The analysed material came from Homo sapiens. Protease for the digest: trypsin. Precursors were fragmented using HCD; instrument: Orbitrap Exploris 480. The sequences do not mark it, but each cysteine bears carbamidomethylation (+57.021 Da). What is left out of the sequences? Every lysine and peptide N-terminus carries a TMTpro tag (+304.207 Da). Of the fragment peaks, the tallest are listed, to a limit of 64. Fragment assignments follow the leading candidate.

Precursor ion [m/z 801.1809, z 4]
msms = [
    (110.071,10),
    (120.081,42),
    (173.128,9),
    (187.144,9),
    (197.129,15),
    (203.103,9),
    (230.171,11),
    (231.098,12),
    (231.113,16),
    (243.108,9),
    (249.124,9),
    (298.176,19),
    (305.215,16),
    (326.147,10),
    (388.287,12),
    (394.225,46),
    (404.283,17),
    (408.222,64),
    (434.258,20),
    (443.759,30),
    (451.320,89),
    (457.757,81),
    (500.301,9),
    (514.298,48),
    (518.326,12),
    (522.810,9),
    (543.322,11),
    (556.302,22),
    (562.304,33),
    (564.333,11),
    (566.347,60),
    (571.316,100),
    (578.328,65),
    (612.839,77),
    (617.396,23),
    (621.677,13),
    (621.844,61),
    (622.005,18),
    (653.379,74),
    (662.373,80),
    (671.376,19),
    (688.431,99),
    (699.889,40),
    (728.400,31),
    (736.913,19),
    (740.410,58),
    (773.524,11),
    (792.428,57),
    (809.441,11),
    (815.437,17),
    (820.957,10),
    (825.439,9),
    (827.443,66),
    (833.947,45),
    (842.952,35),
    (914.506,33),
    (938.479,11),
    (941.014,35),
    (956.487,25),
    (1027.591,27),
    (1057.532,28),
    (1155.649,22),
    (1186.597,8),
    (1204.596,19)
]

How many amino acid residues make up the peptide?
Number of residues: 24.

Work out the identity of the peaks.
* 451.320 = y1+
* 566.347 = y2+
* 653.379 = y3+
* 740.410 = y4+
* 827.443 = y5+
* 956.487 = y6+
* 1057.532 = y7+
* 1204.596 = y8+
* 434.258 = b1+
* 571.316 = b2+
* 815.437 = b4+
* 408.222 = b4++
* 914.506 = b5+
* 457.757 = b5++
* 1027.591 = b6+
* 514.298 = b6++
* 1155.649 = b7+
* 578.328 = b7++
* 621.844 = b8++
* 671.376 = b9++
* 699.889 = b10++
* 728.400 = b11++
* 792.428 = b12++
* 842.952 = b13++
* 938.479 = y6-H2O+
* 1186.597 = y8-H2O+
* 612.839 = b8-H2O++
* 662.373 = b9-H2O++
* 833.947 = b13-H2O++
* 941.014 = b15-H2O++
* 543.322 = a2+
* 203.103 = internal TE-CO
* 231.098 = internal TE
* 231.113 = internal FT-H2O
* 243.108 = internal GGQ
* 249.124 = internal FT
* 110.071 = imm H
* 120.081 = imm F
* 305.215 = intact tag

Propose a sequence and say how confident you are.
EHPFVLQSVGGQTLTVFTESSSDK
Certainty: 99%

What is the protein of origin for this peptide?
General transcription factor IIF subunit 2 (GTF2F2, P13984), residues 80 to 103.